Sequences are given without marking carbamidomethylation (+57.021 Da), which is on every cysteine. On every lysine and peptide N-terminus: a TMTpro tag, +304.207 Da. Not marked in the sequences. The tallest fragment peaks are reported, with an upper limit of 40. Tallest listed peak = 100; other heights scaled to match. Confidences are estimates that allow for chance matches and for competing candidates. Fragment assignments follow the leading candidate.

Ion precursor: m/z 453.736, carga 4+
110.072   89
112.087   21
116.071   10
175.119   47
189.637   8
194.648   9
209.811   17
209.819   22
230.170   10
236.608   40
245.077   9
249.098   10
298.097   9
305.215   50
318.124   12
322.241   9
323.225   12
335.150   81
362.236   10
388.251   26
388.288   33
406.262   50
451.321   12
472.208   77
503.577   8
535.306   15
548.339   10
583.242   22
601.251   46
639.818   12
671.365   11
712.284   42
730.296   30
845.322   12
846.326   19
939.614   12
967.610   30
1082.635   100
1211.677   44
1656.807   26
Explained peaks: 175.119 y1; 335.150 y2; 472.208 y3; 236.608 y3^2; 601.251 y4; 730.296 y5; 845.322 y6; 406.262 b1; 535.306 b2; 967.610 b3; 1082.635 b4; 1211.677 b5; 318.124 y2-17; 583.242 y4-18; 712.284 y5-18; 939.614 a3; 245.077 int DE; 298.097 int HC; 548.339 int KD; 110.072 imm H; 112.087 imm R-17; 305.215 cleaved tag
ID: TEKDEEHCR, 99%
Modifications: only the fixed ones; Formula: C62[13C]14H124N18[15N]4O26S; Bonds covered: 8 of 8; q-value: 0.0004; Source protein: Proteasomal ubiquitin receptor ADRM1 (ADRM1, A0A9F2RAJ9); Observed mass: 1810.915 Da; Residues the ladder does not order: none

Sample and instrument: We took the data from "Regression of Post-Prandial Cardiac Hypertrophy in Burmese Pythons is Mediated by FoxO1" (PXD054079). This one is from Python bivittatus. Experimental condition: material: heart ventricle tissue; mixed: pooled feeding timepoints (TMT multiplex). The peptides come from proteins digested with trypsin. Instrument: Q Exactive HF-X. Charge deconvolution was applied to those fragments whose charge was readable.